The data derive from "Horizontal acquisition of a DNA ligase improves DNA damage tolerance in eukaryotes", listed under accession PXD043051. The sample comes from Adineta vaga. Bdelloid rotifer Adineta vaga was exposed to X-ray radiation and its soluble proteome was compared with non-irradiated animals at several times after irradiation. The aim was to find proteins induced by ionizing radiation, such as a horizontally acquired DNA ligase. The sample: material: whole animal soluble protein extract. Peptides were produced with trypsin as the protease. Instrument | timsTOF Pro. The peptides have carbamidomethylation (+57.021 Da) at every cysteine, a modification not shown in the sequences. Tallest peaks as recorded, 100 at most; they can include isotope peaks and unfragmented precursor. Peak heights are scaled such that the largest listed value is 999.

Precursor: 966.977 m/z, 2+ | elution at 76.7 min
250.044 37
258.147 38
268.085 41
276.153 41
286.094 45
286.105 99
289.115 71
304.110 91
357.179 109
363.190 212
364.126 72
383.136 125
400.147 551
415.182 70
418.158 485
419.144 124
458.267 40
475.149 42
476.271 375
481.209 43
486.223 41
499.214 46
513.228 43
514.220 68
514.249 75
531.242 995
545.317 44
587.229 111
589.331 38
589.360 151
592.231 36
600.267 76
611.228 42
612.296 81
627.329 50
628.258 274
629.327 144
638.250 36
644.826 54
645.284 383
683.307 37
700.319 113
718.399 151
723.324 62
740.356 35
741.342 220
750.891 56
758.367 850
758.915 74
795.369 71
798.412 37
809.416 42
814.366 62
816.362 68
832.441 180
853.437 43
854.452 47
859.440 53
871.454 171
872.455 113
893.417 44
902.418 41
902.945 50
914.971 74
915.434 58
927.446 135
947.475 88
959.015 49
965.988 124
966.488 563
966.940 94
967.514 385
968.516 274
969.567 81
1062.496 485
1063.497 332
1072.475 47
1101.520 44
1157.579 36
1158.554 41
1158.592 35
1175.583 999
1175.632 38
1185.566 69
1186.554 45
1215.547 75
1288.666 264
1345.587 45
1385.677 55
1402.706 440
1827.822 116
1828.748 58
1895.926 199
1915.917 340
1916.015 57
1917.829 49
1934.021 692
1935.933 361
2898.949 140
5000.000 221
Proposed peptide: [Acetyl]-SSSNINIIDDNEILSEK (prob. 99%)
PTMs: acetylation on the N-terminus | Calculated monoisotopic mass: 1931.9324 Da | Share of listed intensity explained: 56% | Bonds covered: 13 of 16 | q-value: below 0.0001 | Neutral mass: 1931.939 Da | Residues the ladder does not order: S1-S3, E16-K17
Ions assigned: y2-H2O (258.147); y2 (276.153); b3-H2O (286.105); internal SSN (289.115); b3 (304.110); internal NEI (357.179); y3 (363.190); b4-H2O (400.147); b4 (418.158); y4-H2O (458.267); y4 (476.271); b5-H2O (513.228); b5-NH3 (514.220); b5 (531.242); y5 (589.360); b6-NH3 (628.258); b6 (645.284); y6 (718.399); b7-H2O (740.356); b7-NH3 (741.342); b7 (758.367); y7 (832.441); b8-H2O (853.437); b8 (871.454); b8 M+1 (872.455); y8 (947.475); y9 (1062.496); y9 M+1 (1063.497); b10 (1101.520); y10-H2O (1157.579); y10-NH3 (1158.554); y10 (1175.583); b11 (1215.547); y11 (1288.666); y12-NH3 (1385.677); y12 (1402.706)